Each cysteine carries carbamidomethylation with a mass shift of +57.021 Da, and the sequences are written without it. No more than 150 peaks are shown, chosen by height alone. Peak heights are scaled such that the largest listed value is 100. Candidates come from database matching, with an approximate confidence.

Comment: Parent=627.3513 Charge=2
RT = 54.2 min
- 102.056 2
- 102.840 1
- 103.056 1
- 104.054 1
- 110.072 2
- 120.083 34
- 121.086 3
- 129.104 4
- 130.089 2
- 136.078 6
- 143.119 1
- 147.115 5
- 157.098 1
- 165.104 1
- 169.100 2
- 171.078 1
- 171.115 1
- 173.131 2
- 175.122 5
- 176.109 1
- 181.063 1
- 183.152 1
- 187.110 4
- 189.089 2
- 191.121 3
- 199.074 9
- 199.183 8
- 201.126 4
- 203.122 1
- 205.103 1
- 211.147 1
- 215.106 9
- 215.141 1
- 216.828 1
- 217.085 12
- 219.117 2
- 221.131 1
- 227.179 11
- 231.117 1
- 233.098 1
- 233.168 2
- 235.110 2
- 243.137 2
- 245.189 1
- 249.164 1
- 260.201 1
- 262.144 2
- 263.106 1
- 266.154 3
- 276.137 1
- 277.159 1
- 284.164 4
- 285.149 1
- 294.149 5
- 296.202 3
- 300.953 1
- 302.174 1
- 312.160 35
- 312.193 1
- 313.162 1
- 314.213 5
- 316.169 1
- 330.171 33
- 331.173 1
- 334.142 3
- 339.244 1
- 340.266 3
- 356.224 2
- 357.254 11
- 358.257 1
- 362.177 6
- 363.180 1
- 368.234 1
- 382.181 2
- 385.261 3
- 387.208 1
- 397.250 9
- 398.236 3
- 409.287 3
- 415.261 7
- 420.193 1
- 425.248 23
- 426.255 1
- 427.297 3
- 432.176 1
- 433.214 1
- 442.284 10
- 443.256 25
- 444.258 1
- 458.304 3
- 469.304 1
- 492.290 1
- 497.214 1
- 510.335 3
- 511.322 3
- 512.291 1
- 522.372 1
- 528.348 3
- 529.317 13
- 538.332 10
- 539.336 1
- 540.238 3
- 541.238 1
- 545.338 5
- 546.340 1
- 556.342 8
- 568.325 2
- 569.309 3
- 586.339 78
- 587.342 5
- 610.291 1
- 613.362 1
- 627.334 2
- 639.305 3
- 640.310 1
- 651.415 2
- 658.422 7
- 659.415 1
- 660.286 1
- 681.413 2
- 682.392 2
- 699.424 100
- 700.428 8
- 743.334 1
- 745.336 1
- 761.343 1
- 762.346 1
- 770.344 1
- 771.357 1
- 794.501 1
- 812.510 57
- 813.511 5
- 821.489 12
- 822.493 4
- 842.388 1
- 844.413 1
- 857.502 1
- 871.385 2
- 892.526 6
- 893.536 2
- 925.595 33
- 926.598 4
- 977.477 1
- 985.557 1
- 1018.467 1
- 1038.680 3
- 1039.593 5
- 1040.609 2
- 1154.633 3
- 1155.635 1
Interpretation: VDFAYLSTPLK
ID confidence: 99%
PTMs: none | Calculated monoisotopic mass: 1252.6703 Da | Mass error: +14.1 ppm | Explained intensity: 17% | Bonds covered: 10 of 10 | Taxon: Carnobacterium divergens | Measured neutral mass: 1252.688 Da | Order taken from the database: none
Ions assigned:
| m/z | ion |
|---|---|
| 147.115 | y1 |
| 260.201 | y2 |
| 357.254 | y3 |
| 458.304 | y4 |
| 545.338 | y5 |
| 658.422 | y6 |
| 821.489 | y7 |
| 892.526 | y8 |
| 1039.593 | y9 |
| 1154.633 | y10 |
| 215.106 | b2 |
| 362.177 | b3 |
| 433.214 | b4 |
| 129.104 | y1-H2O |
| 130.089 | y1-NH3 |
| 339.244 | y3-H2O |
| 187.110 | a2 |
| 120.083 | imm(F) |
| 136.078 | imm(Y) |
| 121.086 | imm(F) isotope |
| 358.257 | y3 isotope |
| 363.180 | b3 isotope |
| 546.340 | y5 isotope |
| 822.493 | y7 isotope |
| 893.536 | y8 isotope |
| 1155.635 | y10 isotope |
Apparently also in the isolation window: ESILIIGSGPIR (2+, m/z 627.88): y1 175.122, b2 217.085, b3 330.171, y3 385.261, y4 442.284, b4 443.256, y5 529.317, b5 556.342, y6 586.339, y7 699.424, y8 812.510, y9 925.595, y10 1038.680

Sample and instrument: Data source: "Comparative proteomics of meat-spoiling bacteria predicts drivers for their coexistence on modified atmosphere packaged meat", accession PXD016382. Experimental condition: material: bacterial cells; medium: meat simulation medium; time: exponential growth phase. The digestion used trypsin. Note that the data were acquired on Q Exactive HF-X with HCD fragmentation.